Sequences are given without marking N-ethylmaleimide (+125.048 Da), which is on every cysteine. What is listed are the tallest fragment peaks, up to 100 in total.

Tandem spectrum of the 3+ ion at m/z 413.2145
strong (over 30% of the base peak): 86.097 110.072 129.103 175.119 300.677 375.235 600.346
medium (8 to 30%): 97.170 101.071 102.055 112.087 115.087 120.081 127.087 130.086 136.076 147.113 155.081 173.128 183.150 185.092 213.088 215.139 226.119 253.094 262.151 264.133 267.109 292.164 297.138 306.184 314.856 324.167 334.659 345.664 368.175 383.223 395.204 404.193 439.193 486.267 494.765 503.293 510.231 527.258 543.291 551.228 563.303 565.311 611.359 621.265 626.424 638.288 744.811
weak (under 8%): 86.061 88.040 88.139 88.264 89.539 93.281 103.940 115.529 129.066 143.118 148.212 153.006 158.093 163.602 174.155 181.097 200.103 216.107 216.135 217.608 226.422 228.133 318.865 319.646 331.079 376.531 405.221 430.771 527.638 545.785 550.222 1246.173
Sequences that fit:
1) SVHDAQPQISR	0.99
Modified residues: none
Calculated monoisotopic mass: 1236.6211 Da
Backbone bonds with an ion: 8 of 10
Organism: Drosophila melanogaster
Precursor neutral mass: 1236.622 Da
Stretches of unproven order: S1-H3
Fragment matches: y1 +R (175.119); y2 +S (262.151); y3 +I (375.235); y4 +Q (503.293); y5 +P (600.346); y5++ (300.677); b3 +SVH (324.167); b4 +D (439.193); b5 +A (510.231); b6 +Q (638.288); b6++ (319.646); b7++ +P (368.175); y1-NH3 (158.093); y4-NH3 (486.267); y5-NH3++ (292.164); b6-NH3 (621.265); internal AQ (200.103); internal QP (226.119); internal HD (253.094); immonium L/I (86.097); immonium D (88.040); immonium Q (101.071); immonium H (110.072); immonium R-NH3 (112.087)

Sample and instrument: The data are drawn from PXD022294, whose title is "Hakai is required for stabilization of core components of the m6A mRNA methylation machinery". Sample organism: Drosophila melanogaster. Sample details: strain: S2R+; material: cells; genotype: control knockdown (lacZ dsRNA). Enzyme: trypsin. Fragment spectra were generated by HCD and measured on Q Exactive Plus.